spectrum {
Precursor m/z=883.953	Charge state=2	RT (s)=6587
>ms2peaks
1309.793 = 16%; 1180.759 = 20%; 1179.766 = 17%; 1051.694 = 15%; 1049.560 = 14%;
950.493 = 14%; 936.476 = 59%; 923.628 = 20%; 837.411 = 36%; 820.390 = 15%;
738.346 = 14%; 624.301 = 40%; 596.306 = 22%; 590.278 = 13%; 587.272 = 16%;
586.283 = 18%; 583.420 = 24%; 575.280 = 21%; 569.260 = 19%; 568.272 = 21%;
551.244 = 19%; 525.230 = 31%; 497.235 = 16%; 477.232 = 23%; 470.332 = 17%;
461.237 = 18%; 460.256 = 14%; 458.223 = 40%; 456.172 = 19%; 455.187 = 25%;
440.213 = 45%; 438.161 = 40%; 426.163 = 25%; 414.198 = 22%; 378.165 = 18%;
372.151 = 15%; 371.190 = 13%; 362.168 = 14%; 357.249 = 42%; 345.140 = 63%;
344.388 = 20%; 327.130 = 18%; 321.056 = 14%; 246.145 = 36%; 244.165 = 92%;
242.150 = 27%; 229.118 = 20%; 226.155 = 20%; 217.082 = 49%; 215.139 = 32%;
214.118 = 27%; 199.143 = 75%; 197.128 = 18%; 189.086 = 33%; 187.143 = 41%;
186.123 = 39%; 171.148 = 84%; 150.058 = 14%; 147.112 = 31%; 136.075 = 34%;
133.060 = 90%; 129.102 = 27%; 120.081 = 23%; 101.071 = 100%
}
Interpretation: VVYDFVNVIQGDATLN - very strong, 98%
Calculated mass: 1765.8887 Da | Cleavages seen: 9 of 15 | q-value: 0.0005 | From protein: Septum site-determining protein MinD (minD, P0AEZ5) | Position in protein: 56-71 | Neutral mass: 1765.891 Da | Specificity: one end was not made by the enzyme | Stretches of unproven order: Y3-D4, V6-N7, G11-T14
Peak labels: 101.07 = imm Q, 133.06 = y1, 171.15 = a2, 199.14 = b2, 345.14 = internal GDAT, 936.48 = b8, 624.30 = b5, 246.15 = y2, 837.41 = b7, 136.08 = imm Y, 525.23 = internal VYDF, 426.16 = internal YDF, 477.23 = b4, 120.08 = imm F, 596.31 = a5, 414.20 = internal IQGD, 229.12 = y2-NH3, 378.17 = internal VYD, 820.39 = b7-NH3, 372.15 = internal QGDA, 1049.56 = b9, 460.26 = internal FVNV, 362.17 = internal DFV, 590.28 = y6

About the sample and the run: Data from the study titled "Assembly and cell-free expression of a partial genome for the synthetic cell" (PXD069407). Sample conditions: material: cell-free expression reaction (PURE system); time: 16 h at 37 °C; extract: tryptic digest. The digesting enzyme was trypsin. Tandem mass spectra were obtained on Q Exactive.